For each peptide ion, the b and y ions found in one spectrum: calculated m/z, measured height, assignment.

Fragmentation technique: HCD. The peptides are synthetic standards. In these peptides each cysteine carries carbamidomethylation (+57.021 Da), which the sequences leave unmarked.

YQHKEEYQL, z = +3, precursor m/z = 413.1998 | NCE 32
(815.368, 470) = b6
(686.326, 210) = b5
(557.283, 130) = b4
(489.719, 340) = b7++
(429.188, 470) = b3
(408.188, 320) = b6++
(343.666, 100) = b5++
(292.129, 420) = b2
(132.102, 999) = y1

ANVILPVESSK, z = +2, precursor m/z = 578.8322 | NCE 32
(971.577, 140) = y9
(872.509, 500) = y8
(759.425, 709) = y7
(646.341, 999) = y6
(549.288, 30) = y5
(511.324, 30) = b5
(450.219, 120) = y4
(398.240, 150) = b4
(380.216, 20) = y7++
(323.674, 40) = y6++
(321.177, 100) = y3
(285.156, 579) = b3
(234.145, 20) = y2
(186.087, 899) = b2
(147.113, 10) = y1

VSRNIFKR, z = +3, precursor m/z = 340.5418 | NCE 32
(677.409, 140) = y5
(570.336, 20) = b5
(563.366, 50) = y4
(460.775, 999) = y7++
(457.252, 210) = b4
(450.282, 300) = y3
(417.259, 50) = y6++
(343.209, 80) = b3
(303.214, 200) = y2
(229.130, 20) = b4++
(175.119, 679) = y1

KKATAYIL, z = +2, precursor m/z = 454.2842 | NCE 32
(776.466, 180) = b7
(663.382, 999) = b6
(500.319, 160) = b5
(429.282, 70) = b4
(388.737, 20) = b7++
(332.195, 100) = b6++
(328.234, 50) = b3
(257.197, 120) = b2
(245.186, 220) = y2
(132.102, 529) = y1

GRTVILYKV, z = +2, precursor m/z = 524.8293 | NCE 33
(931.572, 50) = b8
(803.477, 999) = b7
(640.414, 969) = b6
(527.330, 360) = b5
(522.329, 10) = y4
(414.246, 60) = b4
(409.245, 50) = y3
(320.711, 20) = b6++
(264.169, 10) = b5++
(246.181, 340) = y2
(214.130, 30) = b2
(118.086, 30) = y1

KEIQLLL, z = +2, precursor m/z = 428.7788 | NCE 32
(725.456, 160) = b6
(612.372, 999) = b5
(499.287, 579) = b4
(371.229, 310) = b3
(258.145, 130) = b2
(250.147, 90) = b4++
(245.186, 190) = y2
(132.102, 689) = y1